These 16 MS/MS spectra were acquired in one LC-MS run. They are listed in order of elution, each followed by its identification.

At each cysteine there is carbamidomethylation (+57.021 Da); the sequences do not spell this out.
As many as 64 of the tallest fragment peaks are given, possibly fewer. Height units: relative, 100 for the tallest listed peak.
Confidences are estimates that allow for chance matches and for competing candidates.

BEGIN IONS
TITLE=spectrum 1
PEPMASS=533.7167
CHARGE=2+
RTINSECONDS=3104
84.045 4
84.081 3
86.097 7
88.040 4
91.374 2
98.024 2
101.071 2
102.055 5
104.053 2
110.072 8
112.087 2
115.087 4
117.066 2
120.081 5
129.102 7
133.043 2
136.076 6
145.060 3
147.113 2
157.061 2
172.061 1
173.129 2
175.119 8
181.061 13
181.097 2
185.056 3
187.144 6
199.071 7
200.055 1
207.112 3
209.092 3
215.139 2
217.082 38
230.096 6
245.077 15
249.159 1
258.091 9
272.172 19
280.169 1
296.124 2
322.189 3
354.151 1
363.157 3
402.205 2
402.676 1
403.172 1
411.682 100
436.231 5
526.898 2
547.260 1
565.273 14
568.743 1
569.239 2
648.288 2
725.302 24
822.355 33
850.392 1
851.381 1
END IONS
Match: DEPCENFR [0.99]
Peak assignments: 84.045 is immonium E-H2O; 88.040 is a1; 102.055 is immonium E; 112.087 is immonium R-NH3; 120.081 is immonium F; 133.043 is immonium C(cam); 175.119 is y1; 217.082 is a2; 230.096 is internal PC-CO; 245.077 is b2; 258.091 is internal PC; 322.189 is y2; 354.151 is y5-H2O++; 363.157 is y5++; 402.676 is y6-H2O++; 403.172 is y6-NH3++; 411.682 is y6++; 436.231 is y3; 547.260 is y4-H2O; 565.273 is y4; 725.302 is y5; 822.355 is y6

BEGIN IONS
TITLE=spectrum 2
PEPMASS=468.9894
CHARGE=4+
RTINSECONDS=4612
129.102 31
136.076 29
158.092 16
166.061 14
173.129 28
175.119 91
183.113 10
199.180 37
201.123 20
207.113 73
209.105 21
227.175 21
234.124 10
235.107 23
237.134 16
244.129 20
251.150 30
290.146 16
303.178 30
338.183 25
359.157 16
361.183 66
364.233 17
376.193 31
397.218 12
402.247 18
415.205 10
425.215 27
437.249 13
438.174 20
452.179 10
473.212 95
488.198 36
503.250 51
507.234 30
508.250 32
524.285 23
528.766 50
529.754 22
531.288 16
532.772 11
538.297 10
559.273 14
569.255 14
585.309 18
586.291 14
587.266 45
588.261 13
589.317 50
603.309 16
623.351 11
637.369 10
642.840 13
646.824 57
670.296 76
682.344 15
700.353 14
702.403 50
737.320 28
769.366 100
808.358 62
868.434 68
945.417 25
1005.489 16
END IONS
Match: KDDEVLLIHANDFADR isolated at M+2 [0.99]
Peak assignments: 158.092 is y1-NH3; 175.119 is y1; 244.129 is b2; 290.146 is y2; 359.157 is b3; 361.183 is y3; 364.233 is internal LIH; 438.174 is internal HAND; 473.212 is y8++; 488.198 is b4; 508.250 is y4; 529.754 is y9++; 559.273 is a5; 569.255 is b5-H2O; 586.291 is y10++; 587.266 is b5; 642.840 is y11++; 682.344 is b12++; 700.353 is b6; 737.320 is y6; 808.358 is y7; 945.417 is y8

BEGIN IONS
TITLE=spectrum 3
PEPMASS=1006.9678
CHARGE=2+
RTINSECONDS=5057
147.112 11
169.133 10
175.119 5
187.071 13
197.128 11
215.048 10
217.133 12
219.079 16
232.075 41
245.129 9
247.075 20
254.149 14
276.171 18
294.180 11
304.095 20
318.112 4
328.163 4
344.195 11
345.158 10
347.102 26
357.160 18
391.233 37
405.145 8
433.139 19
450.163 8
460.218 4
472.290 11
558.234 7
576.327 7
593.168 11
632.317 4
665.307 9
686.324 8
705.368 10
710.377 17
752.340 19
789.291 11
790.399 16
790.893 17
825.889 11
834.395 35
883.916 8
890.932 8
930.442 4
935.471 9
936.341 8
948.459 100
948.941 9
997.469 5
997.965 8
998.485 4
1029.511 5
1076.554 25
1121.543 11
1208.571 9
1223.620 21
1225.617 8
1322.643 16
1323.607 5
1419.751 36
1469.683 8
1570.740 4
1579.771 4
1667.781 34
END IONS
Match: ACLPTFNSGEMVECIRK isolated at M+1 [0.90]
Peak assignments: 147.112 is y1; 232.075 is b2; 318.112 is internal GEM; 345.158 is b3; 405.145 is internal SGEM; 460.218 is internal PTFN; 576.327 is y4; 705.368 is y5; 825.889 is y14-NH3++; 834.395 is y14++; 890.932 is y15++; 935.471 is y7; 997.469 is p-H2O++; 997.965 is p-NH3++; 1121.543 is y9; 1208.571 is y10; 1469.683 is y12; 1570.740 is y13; 1667.781 is y14

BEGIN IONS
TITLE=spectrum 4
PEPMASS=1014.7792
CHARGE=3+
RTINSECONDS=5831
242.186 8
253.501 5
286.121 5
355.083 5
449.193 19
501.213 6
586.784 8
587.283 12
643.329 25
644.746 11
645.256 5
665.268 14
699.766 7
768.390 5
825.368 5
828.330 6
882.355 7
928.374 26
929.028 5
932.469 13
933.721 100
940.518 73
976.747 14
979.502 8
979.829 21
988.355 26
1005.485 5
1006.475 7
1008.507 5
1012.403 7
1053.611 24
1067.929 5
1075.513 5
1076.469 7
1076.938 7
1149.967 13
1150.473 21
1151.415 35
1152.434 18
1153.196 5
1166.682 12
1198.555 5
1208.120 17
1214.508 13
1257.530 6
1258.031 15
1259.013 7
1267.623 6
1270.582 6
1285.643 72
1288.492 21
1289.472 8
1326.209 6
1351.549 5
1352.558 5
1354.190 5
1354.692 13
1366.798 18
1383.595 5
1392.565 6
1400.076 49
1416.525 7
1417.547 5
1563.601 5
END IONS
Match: IKPGMSQFQMESLFQHYCYSEGGCR isolated at M+2 [0.99]
Peak assignments: 242.186 is b2; 286.121 is internal PGM; 449.193 is y4; 501.213 is internal PGMSQ; 644.746 is y10++; 665.268 is y6; 699.766 is y11-H2O++; 828.330 is y7; 882.355 is y14++; 933.721 is y23+++; 988.355 is y8; 1012.403 is y16++; 1067.929 is y17-NH3++; 1149.967 is y18++; 1150.473 is y18++ iso1; 1151.415 is y9; 1257.530 is y20++; 1258.031 is y20++ iso1; 1288.492 is y10; 1351.549 is y22++; 1400.076 is y23++; 1416.525 is y11; 1563.601 is y12

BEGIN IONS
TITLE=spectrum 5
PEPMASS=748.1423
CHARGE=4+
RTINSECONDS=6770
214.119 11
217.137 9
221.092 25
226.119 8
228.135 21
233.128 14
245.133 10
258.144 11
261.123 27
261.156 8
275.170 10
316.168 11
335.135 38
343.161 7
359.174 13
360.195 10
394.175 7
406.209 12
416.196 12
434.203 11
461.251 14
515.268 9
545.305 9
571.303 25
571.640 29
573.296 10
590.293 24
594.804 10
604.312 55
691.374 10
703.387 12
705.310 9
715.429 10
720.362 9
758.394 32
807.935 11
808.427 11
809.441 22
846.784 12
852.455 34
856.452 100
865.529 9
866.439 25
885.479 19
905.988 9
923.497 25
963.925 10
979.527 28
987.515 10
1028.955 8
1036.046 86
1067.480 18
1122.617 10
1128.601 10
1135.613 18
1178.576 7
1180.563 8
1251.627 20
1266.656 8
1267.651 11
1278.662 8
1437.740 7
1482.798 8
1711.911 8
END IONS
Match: GYNVEGIGKPYVPVVLDRDLVDEWQK isolated at M+1 [0.99]
Peak assignments: 214.119 is internal NV; 221.092 is b2; 228.135 is internal GIG; 233.128 is internal PY-CO; 258.144 is y2-NH3; 261.123 is internal PY; 275.170 is y2; 335.135 is b3; 343.161 is internal NVE; 406.209 is a4; 416.196 is b4-H2O; 434.203 is b4; 461.251 is y3; 571.303 is y14+++; 571.640 is y14+++ iso1; 590.293 is y4; 594.804 is y9++; 758.394 is y12++; 807.935 is y13++; 809.441 is y21+++; 852.455 is y22+++; 856.452 is y14++; 885.479 is y23+++; 905.988 is y15++; 923.497 is y24+++; 987.515 is y16++; 1036.046 is y17++; 1128.601 is y19++; 1178.576 is b11; 1711.911 is y14

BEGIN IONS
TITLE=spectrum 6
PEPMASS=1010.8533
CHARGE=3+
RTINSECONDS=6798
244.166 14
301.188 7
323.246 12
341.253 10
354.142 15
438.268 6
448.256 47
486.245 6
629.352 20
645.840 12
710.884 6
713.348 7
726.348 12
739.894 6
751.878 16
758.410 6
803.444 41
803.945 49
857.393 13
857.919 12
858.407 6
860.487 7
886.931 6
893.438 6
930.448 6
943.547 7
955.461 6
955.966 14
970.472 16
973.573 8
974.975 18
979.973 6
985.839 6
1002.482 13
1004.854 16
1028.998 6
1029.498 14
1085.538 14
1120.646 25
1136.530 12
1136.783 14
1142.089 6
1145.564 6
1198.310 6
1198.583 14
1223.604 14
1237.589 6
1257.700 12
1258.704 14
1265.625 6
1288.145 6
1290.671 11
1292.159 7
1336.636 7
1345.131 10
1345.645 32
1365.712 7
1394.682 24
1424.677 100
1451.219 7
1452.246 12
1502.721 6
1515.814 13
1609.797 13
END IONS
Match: KLVNEYLLFHYGKPEEVLMYDFGPK isolated at M+1 [0.99]
Peak assignments: 244.166 is y2; 301.188 is y3; 323.246 is b3-H2O; 341.253 is b3; 438.268 is b4-NH3; 448.256 is y4; 486.245 is internal HYGK; 629.352 is b10++; 710.884 is b11++; 726.348 is y6; 803.444 is b13++; 803.945 is b13++ iso1; 857.393 is y7; 860.487 is b7; 886.931 is y15++; 955.461 is y16++; 955.966 is y16++ iso1; 970.472 is y8; 973.573 is b8; 1004.854 is p-NH3+++; 1028.998 is y17++; 1029.498 is y17++ iso1; 1085.538 is y18++; 1120.646 is b9; 1142.089 is y19++; 1198.583 is y10; 1223.604 is y20++; 1257.700 is b10; 1258.704 is b10 iso1; 1288.145 is y21++; 1336.636 is y22-NH3++; 1394.682 is y23++; 1424.677 is y12; 1451.219 is y24++; 1609.797 is y14

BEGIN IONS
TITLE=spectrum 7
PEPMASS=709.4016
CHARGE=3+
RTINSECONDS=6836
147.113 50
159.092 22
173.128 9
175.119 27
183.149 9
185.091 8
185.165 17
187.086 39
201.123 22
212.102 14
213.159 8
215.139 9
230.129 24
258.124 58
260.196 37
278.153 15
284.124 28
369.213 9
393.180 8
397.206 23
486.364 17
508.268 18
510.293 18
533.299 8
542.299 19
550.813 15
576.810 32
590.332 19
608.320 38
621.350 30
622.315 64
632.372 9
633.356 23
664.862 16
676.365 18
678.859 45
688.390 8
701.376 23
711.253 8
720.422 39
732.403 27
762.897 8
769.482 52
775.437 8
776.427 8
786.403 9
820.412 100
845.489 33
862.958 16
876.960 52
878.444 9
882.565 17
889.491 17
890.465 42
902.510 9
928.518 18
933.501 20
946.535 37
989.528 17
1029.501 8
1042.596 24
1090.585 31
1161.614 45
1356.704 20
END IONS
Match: GRLYELLTHCIPADIIIK isolated at M+1 [0.99]
Peak assignments: 147.113 is y1; 215.139 is internal LT; 260.196 is y2; 284.124 is internal PAD; 397.206 is internal IPAD; 486.364 is y4; 510.293 is internal PADII; 533.299 is b9-H2O++; 542.299 is b9++; 590.332 is y10++; 622.315 is b10++; 678.859 is b11++; 688.390 is y12-H2O++; 732.403 is b6; 762.897 is b13++; 769.482 is y7; 820.412 is b14++; 845.489 is b7; 876.960 is b15++; 882.565 is y8; 928.518 is b8-H2O; 933.501 is b16++; 946.535 is b8; 1042.596 is y9; 1356.704 is b11

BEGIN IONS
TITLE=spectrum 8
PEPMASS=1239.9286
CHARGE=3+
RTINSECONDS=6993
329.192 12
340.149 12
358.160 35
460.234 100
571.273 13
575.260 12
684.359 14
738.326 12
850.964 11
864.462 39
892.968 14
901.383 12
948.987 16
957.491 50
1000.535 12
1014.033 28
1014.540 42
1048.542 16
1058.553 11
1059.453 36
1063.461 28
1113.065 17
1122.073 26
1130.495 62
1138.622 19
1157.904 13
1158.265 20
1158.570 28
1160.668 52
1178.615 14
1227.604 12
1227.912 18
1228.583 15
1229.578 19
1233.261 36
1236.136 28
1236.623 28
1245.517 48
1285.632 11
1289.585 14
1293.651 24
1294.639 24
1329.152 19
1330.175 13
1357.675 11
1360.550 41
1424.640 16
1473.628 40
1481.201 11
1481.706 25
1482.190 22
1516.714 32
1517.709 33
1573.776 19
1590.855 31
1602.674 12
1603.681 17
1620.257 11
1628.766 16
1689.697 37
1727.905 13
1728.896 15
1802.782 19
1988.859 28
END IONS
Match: EDLVNLALNRPNQLHGELSELDDAGTYYDMGPR isolated at M+2 [0.99]
Peak assignments: 329.192 is y3; 340.149 is b3-H2O; 358.160 is b3; 460.234 is y4; 571.273 is b5; 575.260 is y5; 684.359 is b6; 738.326 is y6; 864.462 is b15++; 892.968 is b16++; 901.383 is y7; 948.987 is b17-NH3++; 957.491 is b17++; 1014.033 is b18++; 1014.540 is b18++ iso1; 1048.542 is b19-H2O++; 1059.453 is y9; 1063.461 is y19++; 1113.065 is b20-H2O++; 1122.073 is b20++; 1130.495 is y10; 1138.622 is b10; 1157.904 is y31+++; 1178.615 is b21++; 1227.604 is b22-NH3++; 1233.261 is p-H2O+++; 1236.136 is b22++; 1245.517 is y11; 1289.585 is y23++; 1293.651 is b23++; 1329.152 is b24++; 1357.675 is b25++; 1360.550 is y12; 1424.640 is y25++; 1473.628 is y13; 1481.201 is y26++; 1481.706 is y26++ iso1; 1516.714 is y27++; 1590.855 is b14; 1602.674 is y14; 1603.681 is y14 iso1; 1620.257 is b29-NH3++; 1628.766 is b29++; 1689.697 is y15; 1727.905 is b15; 1728.896 is b15 iso1; 1802.782 is y16; 1988.859 is y18

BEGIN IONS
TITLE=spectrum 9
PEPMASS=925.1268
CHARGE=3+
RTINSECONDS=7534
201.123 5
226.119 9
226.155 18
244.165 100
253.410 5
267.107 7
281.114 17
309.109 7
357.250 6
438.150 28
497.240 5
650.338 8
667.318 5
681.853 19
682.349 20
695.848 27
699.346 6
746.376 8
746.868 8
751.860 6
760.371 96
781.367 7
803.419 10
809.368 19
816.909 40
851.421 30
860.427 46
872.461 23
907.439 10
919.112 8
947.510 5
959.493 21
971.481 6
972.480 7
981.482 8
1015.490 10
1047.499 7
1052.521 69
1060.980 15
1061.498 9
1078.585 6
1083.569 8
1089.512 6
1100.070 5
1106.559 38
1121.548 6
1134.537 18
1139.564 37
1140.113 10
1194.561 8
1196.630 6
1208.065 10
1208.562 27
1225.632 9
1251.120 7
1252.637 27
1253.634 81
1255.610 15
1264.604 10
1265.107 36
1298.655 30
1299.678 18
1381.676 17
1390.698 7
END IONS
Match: IGRDQELFFFHELSPGSCFFLPK isolated at M+2 [0.99]
Peak assignments: 201.123 is internal LS; 226.155 is y2-H2O; 244.165 is y2; 267.107 is internal HE; 357.250 is y3; 695.848 is b11++; 699.346 is b6; 751.860 is b12-NH3++; 760.371 is b12++; 816.909 is b13++; 851.421 is b14-H2O++; 860.427 is b14++; 959.493 is b8; 971.481 is y16-H2O++; 1052.521 is y9; 1106.559 is b9; 1121.548 is y10-H2O; 1134.537 is b19++; 1139.564 is y10; 1208.065 is b20++; 1208.562 is b20++ iso1; 1225.632 is a10; 1252.637 is y11; 1253.634 is b10; 1255.610 is b21-H2O++; 1264.604 is b21++; 1265.107 is b21++ iso1; 1381.676 is y12; 1390.698 is b11

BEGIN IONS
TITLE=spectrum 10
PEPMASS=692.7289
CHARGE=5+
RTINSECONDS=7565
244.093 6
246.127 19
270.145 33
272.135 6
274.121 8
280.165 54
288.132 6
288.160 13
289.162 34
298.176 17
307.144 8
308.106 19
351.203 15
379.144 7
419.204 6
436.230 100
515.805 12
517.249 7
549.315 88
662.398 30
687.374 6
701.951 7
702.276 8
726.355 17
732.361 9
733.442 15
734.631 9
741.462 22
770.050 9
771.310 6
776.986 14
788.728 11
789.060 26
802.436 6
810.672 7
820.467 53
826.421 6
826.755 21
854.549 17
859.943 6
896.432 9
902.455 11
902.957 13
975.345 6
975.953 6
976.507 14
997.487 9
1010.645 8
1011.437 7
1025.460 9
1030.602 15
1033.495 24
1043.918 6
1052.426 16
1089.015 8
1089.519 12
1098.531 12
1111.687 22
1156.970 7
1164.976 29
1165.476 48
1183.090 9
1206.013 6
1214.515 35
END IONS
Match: FCAPSDHCPIMDKDWENPAGVPISAILFGGR isolated at M+2 [0.90]
Peak assignments: 244.093 is internal EN; 272.135 is y3-NH3; 280.165 is internal PIS-H2O; 289.162 is y3; 298.176 is internal PIS; 308.106 is b2; 379.144 is b3; 419.204 is y4-NH3; 436.230 is y4; 515.805 is y10++; 549.315 is y5; 662.398 is y6; 701.951 is b17+++; 733.442 is y7; 776.986 is b20+++; 820.467 is y8; 975.345 is b8; 1030.602 is y10; 1043.918 is b17-NH3++; 1052.426 is b17++; 1164.976 is b20++; 1165.476 is b20++ iso1; 1214.515 is b21++

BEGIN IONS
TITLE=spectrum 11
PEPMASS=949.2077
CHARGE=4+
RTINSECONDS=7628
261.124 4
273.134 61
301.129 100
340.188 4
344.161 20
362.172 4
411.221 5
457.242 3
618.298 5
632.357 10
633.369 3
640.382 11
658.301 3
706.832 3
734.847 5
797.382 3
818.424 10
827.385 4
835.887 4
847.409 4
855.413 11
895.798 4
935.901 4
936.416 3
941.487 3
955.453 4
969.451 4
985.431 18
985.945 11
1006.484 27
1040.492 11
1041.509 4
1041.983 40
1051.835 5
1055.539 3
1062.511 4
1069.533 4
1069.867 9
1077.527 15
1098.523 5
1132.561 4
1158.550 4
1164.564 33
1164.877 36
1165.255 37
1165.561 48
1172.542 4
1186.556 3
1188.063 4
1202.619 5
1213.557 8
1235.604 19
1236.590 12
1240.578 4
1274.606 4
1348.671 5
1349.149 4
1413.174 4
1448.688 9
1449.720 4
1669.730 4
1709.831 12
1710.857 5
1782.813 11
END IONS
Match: HYPIEAWAEFASEHSDVLPYTIASAGMADKDLEK isolated at M+2 [0.90]
Peak assignments: 261.124 is internal YP; 273.134 is a2; 301.129 is b2; 340.188 is internal PIE; 344.161 is internal PYT-H2O; 362.172 is internal PYT; 411.221 is internal PIEA; 618.298 is y12++; 632.357 is y5; 658.301 is b11++; 797.382 is y22+++; 818.424 is y7; 855.413 is y16++; 935.901 is b16++; 985.431 is b17++; 1006.484 is y9; 1041.983 is b18++; 1062.511 is y20++; 1077.527 is y10; 1164.564 is y11; 1165.561 is y11 iso1; 1186.556 is y22-H2O++; 1213.557 is b21-H2O++; 1235.604 is y12; 1274.606 is y24++; 1348.671 is y13; 1349.149 is b24-H2O++; 1413.174 is b26-H2O++; 1449.720 is y14; 1709.831 is y16

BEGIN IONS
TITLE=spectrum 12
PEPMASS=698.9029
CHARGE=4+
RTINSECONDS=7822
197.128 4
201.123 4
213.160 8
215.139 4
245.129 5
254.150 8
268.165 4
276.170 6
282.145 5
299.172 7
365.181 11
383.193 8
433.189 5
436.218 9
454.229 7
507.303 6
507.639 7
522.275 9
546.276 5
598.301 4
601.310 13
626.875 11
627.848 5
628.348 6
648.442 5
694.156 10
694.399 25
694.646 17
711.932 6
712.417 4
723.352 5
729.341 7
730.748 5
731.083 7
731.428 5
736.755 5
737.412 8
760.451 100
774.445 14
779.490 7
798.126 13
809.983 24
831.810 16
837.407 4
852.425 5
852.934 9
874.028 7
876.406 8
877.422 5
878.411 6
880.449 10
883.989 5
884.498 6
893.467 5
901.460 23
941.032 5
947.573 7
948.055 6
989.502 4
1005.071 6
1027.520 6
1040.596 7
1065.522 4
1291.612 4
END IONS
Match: QGITALQADFKVPGLPVAIVEEAIRR isolated at M+1 [0.90]
Peak assignments: 197.128 is internal VP; 213.160 is internal IV; 215.139 is internal IT; 254.150 is internal VPG; 268.165 is internal PGL; 276.170 is internal FK; 282.145 is b3-NH3; 299.172 is b3; 383.193 is b4-NH3; 454.229 is b5-NH3; 507.303 is y14+++; 507.639 is y14+++ iso1; 626.875 is y11++; 627.848 is b12-H2O++; 628.348 is b12-NH3++; 694.156 is p-H2O++++; 694.399 is p-NH3++++; 694.646 is p-NH3++++ iso1; 711.932 is y13++; 736.755 is y20+++; 760.451 is y14++; 774.445 is y21+++; 798.126 is y22+++; 809.983 is y15++; 831.810 is y23+++; 874.028 is y16++; 880.449 is b9-H2O; 947.573 is y17++; 1005.071 is y18++; 1027.520 is b10-H2O; 1040.596 is y19++

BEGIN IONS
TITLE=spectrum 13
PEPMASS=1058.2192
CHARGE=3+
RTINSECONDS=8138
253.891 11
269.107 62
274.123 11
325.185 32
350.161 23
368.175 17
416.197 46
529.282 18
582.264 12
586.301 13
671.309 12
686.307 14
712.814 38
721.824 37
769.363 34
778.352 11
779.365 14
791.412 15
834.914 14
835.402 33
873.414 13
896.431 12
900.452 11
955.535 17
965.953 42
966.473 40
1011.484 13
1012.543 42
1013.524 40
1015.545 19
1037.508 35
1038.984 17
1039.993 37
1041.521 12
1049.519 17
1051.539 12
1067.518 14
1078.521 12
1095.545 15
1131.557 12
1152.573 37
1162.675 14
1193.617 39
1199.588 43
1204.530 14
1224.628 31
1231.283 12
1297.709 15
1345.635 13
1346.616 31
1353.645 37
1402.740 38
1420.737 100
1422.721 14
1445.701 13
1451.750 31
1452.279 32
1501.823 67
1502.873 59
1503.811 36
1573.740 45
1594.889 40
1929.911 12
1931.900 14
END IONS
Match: HMVYADDTSALHTILPNQFGASLLNSLLK isolated at M+3 [0.85] / other [0.15]
Peak assignments: 269.107 is b2; 325.185 is internal LPN; 350.161 is b3-H2O; 368.175 is b3; 671.309 is b12++; 712.814 is b13-H2O++; 721.824 is b13++; 769.363 is b14-H2O++; 778.352 is b14++; 834.914 is b15++; 1051.539 is p-NH3+++; 1162.675 is y11; 1204.530 is b11; 1501.823 is y14

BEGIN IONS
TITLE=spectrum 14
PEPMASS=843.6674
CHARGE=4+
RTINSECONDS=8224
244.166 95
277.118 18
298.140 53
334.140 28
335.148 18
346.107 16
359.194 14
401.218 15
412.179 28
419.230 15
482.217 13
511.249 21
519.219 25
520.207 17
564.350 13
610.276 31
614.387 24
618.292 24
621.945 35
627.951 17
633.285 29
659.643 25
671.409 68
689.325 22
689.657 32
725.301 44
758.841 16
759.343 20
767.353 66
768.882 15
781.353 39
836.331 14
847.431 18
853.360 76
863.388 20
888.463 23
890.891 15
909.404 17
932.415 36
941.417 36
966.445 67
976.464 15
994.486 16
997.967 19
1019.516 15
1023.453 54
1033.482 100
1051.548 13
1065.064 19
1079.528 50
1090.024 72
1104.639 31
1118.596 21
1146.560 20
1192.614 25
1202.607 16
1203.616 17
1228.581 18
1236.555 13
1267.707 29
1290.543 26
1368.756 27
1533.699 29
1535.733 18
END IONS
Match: ARNDELKHWEEDADATLALIILQDQFCR isolated at M+1 [0.90]
Peak assignments: 335.148 is y2; 482.217 is y3; 519.219 is internal QDQF; 610.276 is y4; 627.951 is b16+++; 689.325 is b18+++; 689.657 is b18+++ iso1; 725.301 is y5; 836.331 is y6-NH3; 853.360 is y6; 890.891 is b15++; 932.415 is b16-H2O++; 941.417 is b16++; 966.445 is y7; 997.967 is b17++; 1033.482 is b18++; 1079.528 is y8; 1090.024 is b19++; 1146.560 is b20++; 1192.614 is y9

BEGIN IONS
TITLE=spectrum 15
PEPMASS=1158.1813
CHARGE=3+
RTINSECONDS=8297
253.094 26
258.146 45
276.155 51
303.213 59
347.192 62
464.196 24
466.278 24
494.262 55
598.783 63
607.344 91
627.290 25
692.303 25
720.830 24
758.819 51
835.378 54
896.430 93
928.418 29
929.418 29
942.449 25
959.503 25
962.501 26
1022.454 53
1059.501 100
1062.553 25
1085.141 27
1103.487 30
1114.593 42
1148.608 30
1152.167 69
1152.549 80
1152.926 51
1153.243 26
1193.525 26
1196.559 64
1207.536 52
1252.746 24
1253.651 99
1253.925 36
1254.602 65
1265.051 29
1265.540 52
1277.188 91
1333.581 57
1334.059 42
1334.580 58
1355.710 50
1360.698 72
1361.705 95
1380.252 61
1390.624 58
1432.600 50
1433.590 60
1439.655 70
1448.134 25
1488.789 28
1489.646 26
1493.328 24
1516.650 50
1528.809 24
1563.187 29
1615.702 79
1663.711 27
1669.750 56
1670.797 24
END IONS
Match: YGWGLDLHDSEQDVWTEWGHYSSDLFAEK isolated at M+2 [0.99]
Peak assignments: 253.094 is internal HD; 258.146 is y2-H2O; 276.155 is y2; 347.192 is y3; 464.196 is b4; 494.262 is y4; 598.783 is y10++; 607.344 is y5; 627.290 is y11++; 692.303 is b6; 758.819 is b13++; 835.378 is y14++; 896.430 is y8; 928.418 is y15++; 942.449 is b8; 1059.501 is y9; 1196.559 is y10; 1207.536 is y20++; 1265.051 is y21++; 1333.581 is y22++; 1432.600 is b24++; 1439.655 is y12; 1516.650 is b13; 1615.702 is b14; 1669.750 is y14

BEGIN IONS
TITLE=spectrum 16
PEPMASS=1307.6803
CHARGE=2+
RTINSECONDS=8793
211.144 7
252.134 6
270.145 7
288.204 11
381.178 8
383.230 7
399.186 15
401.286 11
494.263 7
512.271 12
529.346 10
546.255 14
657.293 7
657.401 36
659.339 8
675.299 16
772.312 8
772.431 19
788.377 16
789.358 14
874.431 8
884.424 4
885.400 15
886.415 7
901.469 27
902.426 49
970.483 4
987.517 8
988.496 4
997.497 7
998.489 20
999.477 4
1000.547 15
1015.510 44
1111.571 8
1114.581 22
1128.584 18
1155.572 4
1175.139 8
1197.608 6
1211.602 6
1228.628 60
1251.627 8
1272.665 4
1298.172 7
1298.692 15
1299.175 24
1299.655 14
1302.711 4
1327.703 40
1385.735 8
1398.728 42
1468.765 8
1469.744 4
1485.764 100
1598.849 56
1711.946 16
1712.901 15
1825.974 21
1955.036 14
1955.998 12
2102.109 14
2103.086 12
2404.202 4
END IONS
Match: IPATEFENLLSAVNNVEDQQLLR isolated at M+1 [0.99]
Peak assignments: 211.144 is b2; 252.134 is internal PAT-H2O; 270.145 is internal PAT; 288.204 is y2; 383.230 is b4; 399.186 is internal PATE; 401.286 is y3; 494.263 is b5-H2O; 512.271 is b5; 529.346 is y4; 546.255 is internal PATEF; 657.401 is y5; 659.339 is b6; 675.299 is internal PATEFE; 772.431 is y6; 788.377 is b7; 874.431 is a8; 884.424 is b8-H2O; 885.400 is b8-NH3; 901.469 is y7; 902.426 is b8; 987.517 is a9; 997.497 is b9-H2O; 998.489 is b9-NH3; 1000.547 is y8; 1015.510 is b9; 1111.571 is b10-NH3; 1114.581 is y9; 1128.584 is b10; 1197.608 is b11-H2O; 1211.602 is y10-NH3; 1228.628 is y10; 1298.172 is p-H2O++; 1327.703 is y11; 1385.735 is b13; 1398.728 is y12; 1485.764 is y13; 1598.849 is y14; 1711.946 is y15; 1712.901 is b16; 1825.974 is y16; 1955.036 is y17; 2102.109 is y18

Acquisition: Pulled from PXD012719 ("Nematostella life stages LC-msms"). The sample comes from Nematostella vectensis. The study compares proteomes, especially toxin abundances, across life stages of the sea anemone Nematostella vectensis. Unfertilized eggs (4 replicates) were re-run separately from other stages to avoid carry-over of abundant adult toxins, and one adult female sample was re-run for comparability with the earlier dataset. The enzyme used for digestion was trypsin. MS instrument: Q Exactive | fragmentation: HCD.